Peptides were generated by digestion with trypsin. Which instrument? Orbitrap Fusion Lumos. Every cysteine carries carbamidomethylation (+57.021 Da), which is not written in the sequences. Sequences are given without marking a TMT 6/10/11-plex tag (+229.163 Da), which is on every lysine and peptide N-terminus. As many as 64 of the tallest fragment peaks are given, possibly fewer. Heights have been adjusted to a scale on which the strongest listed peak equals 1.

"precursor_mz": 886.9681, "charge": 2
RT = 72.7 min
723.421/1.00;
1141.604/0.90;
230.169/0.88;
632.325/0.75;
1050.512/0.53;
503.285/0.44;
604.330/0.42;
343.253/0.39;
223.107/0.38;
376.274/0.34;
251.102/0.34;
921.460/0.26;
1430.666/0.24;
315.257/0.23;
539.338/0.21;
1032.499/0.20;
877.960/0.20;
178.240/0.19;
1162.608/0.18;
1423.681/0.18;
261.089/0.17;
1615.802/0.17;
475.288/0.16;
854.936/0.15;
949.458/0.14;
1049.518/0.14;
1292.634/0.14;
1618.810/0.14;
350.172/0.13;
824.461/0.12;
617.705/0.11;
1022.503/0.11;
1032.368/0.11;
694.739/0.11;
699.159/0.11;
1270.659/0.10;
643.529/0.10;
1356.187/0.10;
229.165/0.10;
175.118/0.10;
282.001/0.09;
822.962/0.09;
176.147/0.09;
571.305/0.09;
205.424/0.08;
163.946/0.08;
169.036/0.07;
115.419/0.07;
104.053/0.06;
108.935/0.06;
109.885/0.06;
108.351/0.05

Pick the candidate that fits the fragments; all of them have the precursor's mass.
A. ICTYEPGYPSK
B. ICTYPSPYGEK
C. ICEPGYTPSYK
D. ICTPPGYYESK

C, namely ICEPGYTPSYK. Matched b and y ions per candidate: 8 for A, 6 for B, 13 for C and 6 for D.

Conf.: 99%
Explained peaks:
- 723.421: y4
- 1141.604: y8
- 230.169: cleaved tag
- 632.325: b3
- 1050.512: b7
- 503.285: b2
- 604.330: a3
- 343.253: b1
- 223.107: SY-CO internal
- 376.274: y1
- 251.102: SY internal
- 921.460: a6
- 1430.666: y10
- 315.257: a1
- 539.338: y2
- 1032.499: b7-H2O
- 877.960: parent-H2O^2
- 475.288: a2
- 949.458: b6
- 824.461: y5
- 1270.659: y9
- 571.305: y8^2